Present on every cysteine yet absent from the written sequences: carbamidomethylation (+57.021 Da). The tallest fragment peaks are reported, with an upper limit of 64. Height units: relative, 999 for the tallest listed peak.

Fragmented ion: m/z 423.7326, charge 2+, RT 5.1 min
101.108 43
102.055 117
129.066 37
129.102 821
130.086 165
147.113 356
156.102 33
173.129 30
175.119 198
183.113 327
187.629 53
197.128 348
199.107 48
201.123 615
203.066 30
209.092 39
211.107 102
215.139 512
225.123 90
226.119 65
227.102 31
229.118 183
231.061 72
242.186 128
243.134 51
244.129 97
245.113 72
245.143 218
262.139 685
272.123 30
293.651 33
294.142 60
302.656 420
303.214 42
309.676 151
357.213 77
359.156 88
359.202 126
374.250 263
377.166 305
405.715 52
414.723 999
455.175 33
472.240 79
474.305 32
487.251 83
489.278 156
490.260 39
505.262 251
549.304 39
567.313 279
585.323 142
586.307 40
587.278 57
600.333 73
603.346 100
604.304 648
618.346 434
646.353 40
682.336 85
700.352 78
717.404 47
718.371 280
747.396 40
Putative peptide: KIDDLDK
Confidence: 45%
Alternatives: KIDDIDK - 45%
These differ only by I and L, which have the same mass.
Peak assignments under the best match: parent-H2O^2 414.72, y1-H2O 129.10, y2 262.14, y1 147.11, b5-H2O 567.31, y1-NH3 130.09, b5 585.32, b2 242.19, y2-H2O 244.13, b6-H2O 682.34, b4 472.24, b6 700.35, b3 357.21, y2-NH3 245.11, a1 101.11

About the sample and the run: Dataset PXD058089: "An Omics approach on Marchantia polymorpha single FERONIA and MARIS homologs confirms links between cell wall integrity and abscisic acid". Taxonomy: Marchantia polymorpha. Experimental condition: run type: fraction series; material: thallus with rhizoids; pooled conditions: Tak-1, Tak-2, Mpfer-1, Mpmri-1; extract: strong cation exchange fractionation; fraction: SCX fraction 6. Digested with trypsin. MS instrument: Q Exactive Plus | fragmentation: HCD.